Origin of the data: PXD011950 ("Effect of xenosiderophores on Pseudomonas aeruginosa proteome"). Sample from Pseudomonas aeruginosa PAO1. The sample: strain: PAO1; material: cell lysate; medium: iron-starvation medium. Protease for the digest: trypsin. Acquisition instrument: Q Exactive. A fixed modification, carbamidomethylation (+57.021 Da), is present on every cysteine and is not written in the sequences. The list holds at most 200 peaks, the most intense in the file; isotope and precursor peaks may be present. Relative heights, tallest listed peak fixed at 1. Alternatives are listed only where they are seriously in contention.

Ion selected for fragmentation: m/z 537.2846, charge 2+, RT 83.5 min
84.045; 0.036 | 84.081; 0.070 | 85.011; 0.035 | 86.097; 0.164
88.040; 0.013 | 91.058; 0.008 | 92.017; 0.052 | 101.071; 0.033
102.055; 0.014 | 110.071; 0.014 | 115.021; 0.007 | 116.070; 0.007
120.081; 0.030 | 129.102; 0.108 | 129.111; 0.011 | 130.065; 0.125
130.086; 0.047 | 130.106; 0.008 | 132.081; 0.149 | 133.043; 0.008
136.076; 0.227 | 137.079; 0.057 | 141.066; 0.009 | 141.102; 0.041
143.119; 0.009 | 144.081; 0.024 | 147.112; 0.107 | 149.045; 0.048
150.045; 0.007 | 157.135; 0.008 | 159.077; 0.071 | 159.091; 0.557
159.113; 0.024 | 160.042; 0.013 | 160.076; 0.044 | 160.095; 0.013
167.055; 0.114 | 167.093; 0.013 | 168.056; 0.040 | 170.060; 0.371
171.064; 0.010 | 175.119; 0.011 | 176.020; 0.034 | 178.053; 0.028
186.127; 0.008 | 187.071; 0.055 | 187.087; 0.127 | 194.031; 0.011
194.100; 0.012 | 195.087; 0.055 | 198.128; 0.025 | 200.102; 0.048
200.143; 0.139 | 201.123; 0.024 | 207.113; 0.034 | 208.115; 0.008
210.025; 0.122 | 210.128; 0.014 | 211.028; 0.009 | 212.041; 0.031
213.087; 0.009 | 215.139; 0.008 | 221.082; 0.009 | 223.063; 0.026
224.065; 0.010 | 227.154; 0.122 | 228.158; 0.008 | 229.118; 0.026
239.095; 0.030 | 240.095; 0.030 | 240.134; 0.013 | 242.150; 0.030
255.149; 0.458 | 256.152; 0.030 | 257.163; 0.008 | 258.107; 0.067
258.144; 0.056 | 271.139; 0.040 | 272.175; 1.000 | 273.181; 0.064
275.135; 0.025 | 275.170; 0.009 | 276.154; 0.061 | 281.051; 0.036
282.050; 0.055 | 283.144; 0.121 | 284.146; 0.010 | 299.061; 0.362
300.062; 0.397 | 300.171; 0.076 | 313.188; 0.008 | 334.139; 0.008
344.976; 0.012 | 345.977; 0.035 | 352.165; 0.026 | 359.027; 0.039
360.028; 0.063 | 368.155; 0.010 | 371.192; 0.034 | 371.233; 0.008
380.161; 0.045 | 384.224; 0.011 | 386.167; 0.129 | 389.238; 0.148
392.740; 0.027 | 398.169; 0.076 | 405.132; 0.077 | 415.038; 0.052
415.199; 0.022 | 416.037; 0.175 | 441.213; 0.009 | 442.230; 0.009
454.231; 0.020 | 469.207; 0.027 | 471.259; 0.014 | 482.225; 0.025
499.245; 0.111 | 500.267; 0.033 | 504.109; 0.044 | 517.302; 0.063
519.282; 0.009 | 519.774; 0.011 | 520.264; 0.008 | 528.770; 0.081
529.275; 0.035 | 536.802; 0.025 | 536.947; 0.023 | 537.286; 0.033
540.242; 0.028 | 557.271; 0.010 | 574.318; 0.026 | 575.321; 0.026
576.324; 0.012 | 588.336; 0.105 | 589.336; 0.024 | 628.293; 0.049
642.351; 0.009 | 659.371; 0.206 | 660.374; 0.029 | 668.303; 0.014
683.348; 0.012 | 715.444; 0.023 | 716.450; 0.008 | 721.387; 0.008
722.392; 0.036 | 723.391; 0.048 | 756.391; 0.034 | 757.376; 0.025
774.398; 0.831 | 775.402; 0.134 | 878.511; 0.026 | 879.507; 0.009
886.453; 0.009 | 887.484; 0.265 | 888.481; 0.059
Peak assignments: y1 at 147.112, y2 at 276.154, y3 at 389.238, y4 at 517.302, y5 at 588.336, y6 at 659.371, y7 at 774.398, y8 at 887.484, b2 at 300.171, b3 at 415.199, b5 at 557.271, y1-H2O at 129.102, y1-NH3 at 130.086, y2-H2O at 258.144, y3-H2O at 371.233, y4-NH3 at 500.267, y6-NH3 at 642.351, y7-H2O at 756.391, y7-NH3 at 757.376, b6-NH3 at 668.303, a2 at 272.175, a5 at 529.275, precursor-NH3++ at 528.770, precursor++ at 537.286, int DA-CO at 159.077, int DA at 187.071, int AQ at 200.102, int ID-CO at 201.123, int ID at 229.118, int QL at 242.150, int DAA at 258.107, int AAQ at 271.139, int AQL at 313.188, int QLE at 371.192, int AAQL at 384.224, int DAAQ at 386.167, int AQLE at 442.230, immonium E-H2O at 84.045, immonium K-NH3 at 84.081, immonium L/I at 86.097, immonium D at 88.040, immonium Q at 101.071, immonium E at 102.055, immonium W at 159.091, a2 isotope at 273.181, y5 isotope at 589.336, y6 isotope at 660.374, y7 isotope at 775.402, y8 isotope at 888.481
Peptide call: WIDAAQLEK
Conf.: 99%
Alternatives: -
Precursor mass error: -0.6 ppm
Matched intensity: 49%
Backbone bonds with an ion: 8 of 8
Protein: Glucose-1-phosphate thymidylyltransferase (rmlA, Q9HU22)
Position in protein: 262-270
Observed mass: 1072.555 Da